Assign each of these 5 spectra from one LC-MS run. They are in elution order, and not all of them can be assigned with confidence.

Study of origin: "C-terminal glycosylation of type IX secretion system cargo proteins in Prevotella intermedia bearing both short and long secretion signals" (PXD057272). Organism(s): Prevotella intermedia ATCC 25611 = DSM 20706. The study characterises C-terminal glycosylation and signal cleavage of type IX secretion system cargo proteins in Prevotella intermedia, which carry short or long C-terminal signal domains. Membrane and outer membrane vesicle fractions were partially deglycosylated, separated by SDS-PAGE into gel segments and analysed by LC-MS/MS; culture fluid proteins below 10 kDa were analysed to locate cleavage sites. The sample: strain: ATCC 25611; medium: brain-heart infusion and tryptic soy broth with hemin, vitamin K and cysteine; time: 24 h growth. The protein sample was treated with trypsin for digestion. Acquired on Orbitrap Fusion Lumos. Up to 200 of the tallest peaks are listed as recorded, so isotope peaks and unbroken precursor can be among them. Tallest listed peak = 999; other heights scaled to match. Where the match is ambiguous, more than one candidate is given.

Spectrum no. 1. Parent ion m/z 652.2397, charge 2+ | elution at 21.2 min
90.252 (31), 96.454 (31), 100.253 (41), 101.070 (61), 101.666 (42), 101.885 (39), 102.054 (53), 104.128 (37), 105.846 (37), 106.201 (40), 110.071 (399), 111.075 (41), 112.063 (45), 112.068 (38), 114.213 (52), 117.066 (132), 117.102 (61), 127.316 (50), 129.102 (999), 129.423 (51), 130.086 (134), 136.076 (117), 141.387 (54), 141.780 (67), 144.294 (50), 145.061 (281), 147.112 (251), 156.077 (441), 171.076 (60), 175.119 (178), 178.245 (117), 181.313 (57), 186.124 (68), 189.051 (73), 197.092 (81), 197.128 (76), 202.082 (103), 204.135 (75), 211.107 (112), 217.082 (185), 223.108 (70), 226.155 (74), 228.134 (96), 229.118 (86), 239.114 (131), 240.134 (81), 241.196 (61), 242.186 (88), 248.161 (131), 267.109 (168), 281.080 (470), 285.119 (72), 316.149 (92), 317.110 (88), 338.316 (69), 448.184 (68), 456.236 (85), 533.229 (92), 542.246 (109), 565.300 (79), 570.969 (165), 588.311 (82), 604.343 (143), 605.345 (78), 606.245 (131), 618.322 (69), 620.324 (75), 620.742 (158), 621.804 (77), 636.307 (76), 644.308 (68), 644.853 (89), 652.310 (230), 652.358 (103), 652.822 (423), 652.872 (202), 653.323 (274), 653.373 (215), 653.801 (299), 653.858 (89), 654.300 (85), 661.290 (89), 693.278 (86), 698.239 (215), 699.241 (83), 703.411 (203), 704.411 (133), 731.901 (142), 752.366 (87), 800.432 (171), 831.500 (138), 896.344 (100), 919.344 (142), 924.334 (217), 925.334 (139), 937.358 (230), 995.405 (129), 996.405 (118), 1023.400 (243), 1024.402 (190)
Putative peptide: SGGDEDHPEVM[+15.9949]D, 0.99
Peak identities: 102.054: imm(E), 110.071: imm(H), 111.075: imm(H) 13C, 117.066: a(2), 145.061: b(2), 202.082: b(3), 217.082: y(2)-64, 281.080: y(2), 316.149: y(3)-64, 317.110: b(4), 542.246: y(5)-64, 606.245: y(5), 698.239: b(7), 699.241: b(7) 13C, 896.344: a(9), 924.334: b(9), 925.334: b(9) 13C, 995.405: a(10), 996.405: a(10) 13C, 1023.400: b(10), 1024.402: b(10) 13C

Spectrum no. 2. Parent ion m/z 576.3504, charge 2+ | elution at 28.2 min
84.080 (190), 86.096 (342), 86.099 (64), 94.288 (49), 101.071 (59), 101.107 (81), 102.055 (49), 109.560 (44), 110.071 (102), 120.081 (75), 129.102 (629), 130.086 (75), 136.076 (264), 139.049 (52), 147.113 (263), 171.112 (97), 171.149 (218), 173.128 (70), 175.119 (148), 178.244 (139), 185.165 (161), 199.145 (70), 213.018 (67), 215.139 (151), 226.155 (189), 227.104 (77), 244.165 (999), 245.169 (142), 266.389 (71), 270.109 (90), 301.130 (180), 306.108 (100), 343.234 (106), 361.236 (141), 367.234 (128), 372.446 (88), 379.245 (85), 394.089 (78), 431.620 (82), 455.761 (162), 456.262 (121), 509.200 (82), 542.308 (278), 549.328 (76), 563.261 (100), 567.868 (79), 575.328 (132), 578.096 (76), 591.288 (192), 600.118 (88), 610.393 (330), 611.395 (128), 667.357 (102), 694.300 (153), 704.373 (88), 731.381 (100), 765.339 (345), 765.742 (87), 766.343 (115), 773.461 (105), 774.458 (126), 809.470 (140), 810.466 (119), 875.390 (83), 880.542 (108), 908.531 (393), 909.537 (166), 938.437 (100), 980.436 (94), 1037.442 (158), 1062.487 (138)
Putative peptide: no reliable match

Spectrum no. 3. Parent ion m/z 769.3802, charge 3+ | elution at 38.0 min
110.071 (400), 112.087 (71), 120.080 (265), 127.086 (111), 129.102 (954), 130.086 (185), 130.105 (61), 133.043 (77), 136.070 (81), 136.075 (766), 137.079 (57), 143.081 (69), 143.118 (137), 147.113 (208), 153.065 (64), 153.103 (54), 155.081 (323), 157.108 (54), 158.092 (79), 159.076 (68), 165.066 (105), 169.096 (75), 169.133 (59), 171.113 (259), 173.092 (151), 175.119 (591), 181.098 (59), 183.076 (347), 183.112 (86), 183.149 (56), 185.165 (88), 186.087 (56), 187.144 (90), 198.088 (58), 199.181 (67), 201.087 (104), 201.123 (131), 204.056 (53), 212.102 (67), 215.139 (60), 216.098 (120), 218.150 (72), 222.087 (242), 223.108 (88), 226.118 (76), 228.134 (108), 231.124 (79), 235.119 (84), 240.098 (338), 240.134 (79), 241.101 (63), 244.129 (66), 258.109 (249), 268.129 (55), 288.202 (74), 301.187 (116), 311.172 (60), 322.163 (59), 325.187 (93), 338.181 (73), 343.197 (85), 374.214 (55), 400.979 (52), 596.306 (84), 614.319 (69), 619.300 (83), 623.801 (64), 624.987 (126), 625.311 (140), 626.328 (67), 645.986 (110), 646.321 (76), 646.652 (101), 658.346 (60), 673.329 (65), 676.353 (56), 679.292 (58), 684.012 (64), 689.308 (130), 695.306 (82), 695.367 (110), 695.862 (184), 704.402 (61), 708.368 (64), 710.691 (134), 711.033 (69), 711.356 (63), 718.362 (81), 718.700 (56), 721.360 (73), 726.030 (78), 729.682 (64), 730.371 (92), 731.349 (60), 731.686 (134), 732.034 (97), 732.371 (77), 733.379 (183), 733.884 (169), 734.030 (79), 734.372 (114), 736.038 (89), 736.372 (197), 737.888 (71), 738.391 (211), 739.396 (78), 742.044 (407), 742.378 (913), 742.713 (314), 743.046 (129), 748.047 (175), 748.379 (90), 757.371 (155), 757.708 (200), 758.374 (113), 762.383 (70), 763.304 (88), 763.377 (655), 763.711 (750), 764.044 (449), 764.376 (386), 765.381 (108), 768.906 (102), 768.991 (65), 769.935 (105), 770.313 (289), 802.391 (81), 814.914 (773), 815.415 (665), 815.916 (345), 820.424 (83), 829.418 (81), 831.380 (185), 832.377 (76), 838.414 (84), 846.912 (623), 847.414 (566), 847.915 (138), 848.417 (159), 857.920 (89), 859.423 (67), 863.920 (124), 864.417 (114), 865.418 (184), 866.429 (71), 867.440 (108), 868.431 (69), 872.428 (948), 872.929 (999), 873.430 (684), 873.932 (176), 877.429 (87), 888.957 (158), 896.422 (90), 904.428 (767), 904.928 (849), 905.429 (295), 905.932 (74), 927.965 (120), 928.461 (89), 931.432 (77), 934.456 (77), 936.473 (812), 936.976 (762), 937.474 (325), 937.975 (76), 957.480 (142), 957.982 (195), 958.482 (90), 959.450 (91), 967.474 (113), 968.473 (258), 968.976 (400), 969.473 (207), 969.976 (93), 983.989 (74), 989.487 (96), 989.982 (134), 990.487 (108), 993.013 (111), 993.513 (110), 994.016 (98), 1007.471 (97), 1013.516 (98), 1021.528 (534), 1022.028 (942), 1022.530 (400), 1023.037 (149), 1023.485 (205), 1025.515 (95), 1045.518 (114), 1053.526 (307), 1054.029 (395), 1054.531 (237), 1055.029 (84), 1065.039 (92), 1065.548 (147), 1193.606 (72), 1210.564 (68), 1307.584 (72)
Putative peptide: [+42.0106]-ASGLKDYNTNRIEIGFM[+15.9949]YR, 0.90
Peak identities: 112.087: imm(R-17), 120.080: imm(F), 136.075: imm(Y), 137.079: imm(Y) 13C, 157.108: y(1)-18, 158.092: y(1)-17, 173.092: a(2), 175.119: y(1), 183.076: b(2)-18, 201.087: b(2), 240.098: b(3)-18, 241.101: b(3)-18 13C, 258.109: b(3), 338.181: y(2), 596.306: b(6)-18, 614.319: b(6), 625.311: y(5)-64, 689.308: y(5), 738.391: y(6)-64, 739.396: y(6)-64 13C, 748.047: precursor-64(3+), 748.379: precursor-64(3+) 13C, 763.377: precursor-18(3+), 763.711: precursor-18(3+) 13C, 764.044: precursor-18(3+) 13C2, 764.376: precursor-18(3+) 13C3, 802.391: y(6), 814.914: y(13)-64(2+), 815.415: y(13)-64(2+) 13C, 815.916: y(13)-64(2+) 13C2, 829.418: b(15)-17(2+), 846.912: y(13)(2+), 847.414: y(13)(2+) 13C, 847.915: y(13)(2+) 13C2, 848.417: y(13)(2+) 13C3, 867.440: y(7)-64, 872.428: y(14)-64(2+), 872.929: y(14)-64(2+) 13C, 873.430: y(14)-64(2+) 13C2, 873.932: y(14)-64(2+) 13C3, 904.428: y(14)(2+), 904.928: y(14)(2+) 13C, 905.429: y(14)(2+) 13C2, 905.932: y(14)(2+) 13C3, 931.432: y(7), 936.473: y(15)-64(2+), 936.976: y(15)-64(2+) 13C, 937.474: y(15)-64(2+) 13C2, 937.975: y(15)-64(2+) 13C3, 968.473: y(15)(2+), 968.976: y(15)(2+) 13C, 969.473: y(15)(2+) 13C2, 969.976: y(15)(2+) 13C3, 1021.528: y(17)-64(2+), 1022.028: y(17)-64(2+) 13C, 1022.530: y(17)-64(2+) 13C2, 1023.037: y(17)-64(2+) 13C3, 1053.526: y(17)(2+), 1054.029: y(17)(2+) 13C, 1054.531: y(17)(2+) 13C2, 1055.029: y(17)(2+) 13C3

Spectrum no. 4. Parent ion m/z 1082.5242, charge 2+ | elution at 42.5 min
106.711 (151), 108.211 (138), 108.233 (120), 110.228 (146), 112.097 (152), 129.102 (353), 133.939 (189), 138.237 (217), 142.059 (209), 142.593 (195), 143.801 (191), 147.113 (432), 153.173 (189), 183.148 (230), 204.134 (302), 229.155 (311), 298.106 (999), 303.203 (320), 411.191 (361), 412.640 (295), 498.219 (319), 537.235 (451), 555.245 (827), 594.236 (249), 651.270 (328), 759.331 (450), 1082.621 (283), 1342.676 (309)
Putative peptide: IETSDKPIYGVTTGFGSLC[+47.9847]K, 0.25
Peak identities: 129.102: y(1)-18, 147.113: y(1), 298.106: y(2), 411.191: y(3), 498.219: y(4), 537.235: y(5)-18, 555.245: y(5), 759.331: y(7)

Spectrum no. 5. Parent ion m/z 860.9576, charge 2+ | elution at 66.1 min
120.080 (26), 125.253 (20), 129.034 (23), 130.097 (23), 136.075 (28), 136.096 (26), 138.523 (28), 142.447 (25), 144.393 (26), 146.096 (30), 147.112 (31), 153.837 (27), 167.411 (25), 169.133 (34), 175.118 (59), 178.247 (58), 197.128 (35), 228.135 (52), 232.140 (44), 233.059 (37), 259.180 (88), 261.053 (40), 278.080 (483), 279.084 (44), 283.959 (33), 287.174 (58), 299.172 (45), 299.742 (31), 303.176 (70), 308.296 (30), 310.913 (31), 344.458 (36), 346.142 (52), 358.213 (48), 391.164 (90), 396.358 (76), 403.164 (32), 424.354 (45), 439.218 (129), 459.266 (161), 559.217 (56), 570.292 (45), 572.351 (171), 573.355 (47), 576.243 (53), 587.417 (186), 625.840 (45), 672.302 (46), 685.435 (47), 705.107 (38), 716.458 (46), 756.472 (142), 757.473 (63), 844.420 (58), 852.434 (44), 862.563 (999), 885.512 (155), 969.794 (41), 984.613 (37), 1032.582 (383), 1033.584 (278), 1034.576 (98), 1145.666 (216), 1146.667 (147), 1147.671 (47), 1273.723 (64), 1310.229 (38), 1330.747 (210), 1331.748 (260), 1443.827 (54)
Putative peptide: M[+31.9898]NLGQIFEAILGVAGR, 0.85
Peak identities: 120.080: imm(F), 175.118: y(1), 228.135: int(NL), 232.140: y(2), 261.053: b(2)-17, 278.080: b(2), 279.084: b(2) 13C, 299.172: int(LGQ), 303.176: y(3), 391.164: b(3), 459.266: y(5), 559.217: b(5)-17, 572.351: y(6), 573.355: y(6) 13C, 576.243: b(5), 672.302: b(6)-17, 685.435: y(7), 756.472: y(8), 757.473: y(8) 13C, 852.434: precursor-17(2+), 885.512: y(9), 1032.582: y(10), 1033.584: y(10) 13C, 1145.666: y(11), 1146.667: y(11) 13C, 1147.671: y(11) 13C2, 1273.723: y(12), 1330.747: y(13), 1331.748: y(13) 13C, 1443.827: y(14)